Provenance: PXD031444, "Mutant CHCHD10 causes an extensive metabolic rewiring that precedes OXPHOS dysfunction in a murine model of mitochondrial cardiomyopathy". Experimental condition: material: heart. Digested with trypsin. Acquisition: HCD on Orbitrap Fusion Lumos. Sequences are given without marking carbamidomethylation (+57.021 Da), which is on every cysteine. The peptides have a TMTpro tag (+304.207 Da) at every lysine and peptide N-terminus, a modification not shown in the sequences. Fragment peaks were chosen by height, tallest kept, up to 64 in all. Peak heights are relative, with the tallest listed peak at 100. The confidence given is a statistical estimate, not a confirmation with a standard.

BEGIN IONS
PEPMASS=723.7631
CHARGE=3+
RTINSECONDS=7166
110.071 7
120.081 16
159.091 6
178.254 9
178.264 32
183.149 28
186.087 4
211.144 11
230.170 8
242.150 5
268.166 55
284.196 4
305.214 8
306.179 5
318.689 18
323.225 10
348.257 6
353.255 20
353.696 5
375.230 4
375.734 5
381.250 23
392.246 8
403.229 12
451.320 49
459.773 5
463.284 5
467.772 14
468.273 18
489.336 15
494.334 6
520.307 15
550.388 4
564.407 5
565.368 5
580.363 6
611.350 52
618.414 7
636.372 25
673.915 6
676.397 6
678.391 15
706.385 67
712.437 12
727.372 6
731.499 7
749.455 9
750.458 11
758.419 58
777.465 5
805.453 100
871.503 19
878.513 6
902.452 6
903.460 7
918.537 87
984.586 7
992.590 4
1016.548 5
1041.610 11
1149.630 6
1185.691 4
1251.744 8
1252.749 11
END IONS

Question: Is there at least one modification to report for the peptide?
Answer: No, none to report.

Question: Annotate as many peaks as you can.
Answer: y1+ = 451.320, y2+ = 611.350, y2++ = 306.179, y3+ = 758.419, y4+ = 871.503, y5+ = 984.586, y6+ = 1041.610, y8+ = 1251.744, b1+ = 392.246, b2+ = 463.284, b3+ = 520.307, b4+ = 706.385, b5+ = 805.453, b6+ = 918.537, b9+ = 1185.691, a4+ = 678.391, IP-CO internal = 183.149, IP internal = 211.144, PIG internal = 268.166, IGL internal = 284.196, IPIG internal = 381.250, PIGLL internal = 494.334, immonium F = 120.081, immonium W = 159.091, whole tag = 305.214, y8+ isotope = 1252.749

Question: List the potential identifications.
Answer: SAGWVIPIGLLFCK [0.99]

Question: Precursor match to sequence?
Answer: m/z calculated: 723.7632. Resulting error: -0.1 ppm.

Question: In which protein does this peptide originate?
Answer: Serotransferrin (Tf, Q921I1), residues 144 to 157 (not unique: other genes encoding it, 1).

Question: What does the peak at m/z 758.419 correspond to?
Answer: The ion at m/z 758.419 is y3+, corresponding to the last 3 residues (FCK), charge 1+.

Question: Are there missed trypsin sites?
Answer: Zero.